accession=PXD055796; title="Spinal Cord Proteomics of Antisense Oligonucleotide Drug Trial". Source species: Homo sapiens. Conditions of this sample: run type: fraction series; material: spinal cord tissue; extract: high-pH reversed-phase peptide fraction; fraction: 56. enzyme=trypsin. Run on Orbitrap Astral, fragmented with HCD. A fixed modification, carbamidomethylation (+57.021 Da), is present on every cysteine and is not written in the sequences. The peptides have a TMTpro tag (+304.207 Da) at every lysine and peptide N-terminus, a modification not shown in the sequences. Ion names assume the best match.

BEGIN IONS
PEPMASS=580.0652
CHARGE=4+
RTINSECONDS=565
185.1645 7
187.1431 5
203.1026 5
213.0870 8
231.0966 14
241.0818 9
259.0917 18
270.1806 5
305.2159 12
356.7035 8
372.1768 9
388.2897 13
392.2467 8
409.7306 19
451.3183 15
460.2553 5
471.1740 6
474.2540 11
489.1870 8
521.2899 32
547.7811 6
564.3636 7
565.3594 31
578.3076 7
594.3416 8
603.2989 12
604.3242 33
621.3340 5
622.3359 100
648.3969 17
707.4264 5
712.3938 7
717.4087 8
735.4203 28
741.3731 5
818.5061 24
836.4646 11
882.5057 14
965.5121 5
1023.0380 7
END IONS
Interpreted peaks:
| m/z | ion |
|---|---|
| 451.3183 | y1+ |
| 565.3594 | y2+ |
| 712.3938 | y3+ |
| 356.7035 | y3++ |
| 882.5057 | y5+ |
| 392.2467 | b1+ |
| 521.2899 | b2+ |
| 622.3359 | b3+ |
| 735.4203 | b4+ |
| 836.4646 | b5+ |
| 965.5121 | b6+ |
| 648.3969 | y3-CH4SO+ |
| 818.5061 | y5-CH4SO+ |
| 604.3242 | b3-H2O+ |
| 717.4087 | b4-H2O+ |
| 594.3416 | a3+ |
| 707.4264 | a4+ |
| 203.1026 | int ET-CO |
| 213.0870 | int ET-H2O |
| 231.0966 | int ET |
| 241.0818 | int EE-H2O |
| 259.0917 | int EE |
| 270.1806 | int LVG |
| 372.1768 | int EEL |
| 305.2159 | whole tag |
Assignment: SETITEEELVGLM(+15.99)NK (prob. 99%)
Chemical formula: C87[13C]14H171N19[15N]4O35S
Theoretical neutral mass: 2316.2380 Da
Mass error: -2.7 ppm
Share of listed intensity explained: 78%
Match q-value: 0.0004
Protein: Carbonyl reductase [NADPH] 1 (CBR1, P16152)
Residues the ladder does not order: E7-V10, G11-L12